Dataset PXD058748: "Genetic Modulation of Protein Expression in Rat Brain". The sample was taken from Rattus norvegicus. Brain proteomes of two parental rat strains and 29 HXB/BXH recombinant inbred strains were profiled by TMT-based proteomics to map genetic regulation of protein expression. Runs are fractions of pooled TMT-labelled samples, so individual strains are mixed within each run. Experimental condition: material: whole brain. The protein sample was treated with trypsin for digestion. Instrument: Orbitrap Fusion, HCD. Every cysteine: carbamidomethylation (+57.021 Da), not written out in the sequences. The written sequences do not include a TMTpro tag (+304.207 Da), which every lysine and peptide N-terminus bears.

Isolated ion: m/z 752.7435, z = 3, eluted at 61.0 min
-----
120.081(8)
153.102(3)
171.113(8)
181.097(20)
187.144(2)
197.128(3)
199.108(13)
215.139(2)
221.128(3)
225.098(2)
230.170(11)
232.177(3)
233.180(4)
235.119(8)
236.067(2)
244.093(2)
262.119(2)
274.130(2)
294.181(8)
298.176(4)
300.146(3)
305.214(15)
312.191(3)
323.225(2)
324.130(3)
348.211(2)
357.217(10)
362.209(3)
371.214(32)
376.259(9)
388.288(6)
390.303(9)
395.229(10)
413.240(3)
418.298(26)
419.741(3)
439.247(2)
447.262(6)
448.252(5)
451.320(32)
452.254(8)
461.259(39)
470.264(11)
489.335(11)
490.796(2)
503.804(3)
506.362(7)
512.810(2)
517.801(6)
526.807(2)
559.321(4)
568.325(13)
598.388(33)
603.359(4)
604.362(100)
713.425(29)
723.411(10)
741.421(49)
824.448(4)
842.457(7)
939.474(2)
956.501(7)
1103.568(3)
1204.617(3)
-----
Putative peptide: IADHPTLTFNEDFK
Estimated confidence: high
Modifications: only the fixed ones | Theoretical neutral mass: 2255.2083 Da | Intensity explained: 82% | Backbone bonds with an ion: 12 of 13 | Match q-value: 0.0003 | Precursor neutral mass: 2255.209 Da | Stretches of unproven order: E11-D12
Peak labels:
120.08	immonium F
171.11	internal PT-CO
181.10	internal PT-H2O
187.14	internal TL-CO
197.13	internal TL-H2O
199.11	internal PT
215.14	internal TL
235.12	internal HP
244.09	internal NE
262.12	internal FN
294.18	internal PTL-H2O
305.21	tag ion
312.19	internal PTL
324.13	internal ADH
362.21	b4-H2O++
371.21	b4++
390.30	a1
413.24	internal PTLT
418.30	b1
419.74	b5++
451.32	y1
461.26	b6-H2O++
470.26	b6++
489.34	b2
517.80	b7-H2O++
526.81	b7++
568.33	b8-H2O++
598.39	y2
604.36	b3
713.43	a4
723.41	b4-H2O
741.42	b4
824.45	y4-H2O
842.46	y4
939.47	y5-NH3
956.50	y5
1103.57	y6
1204.62	y7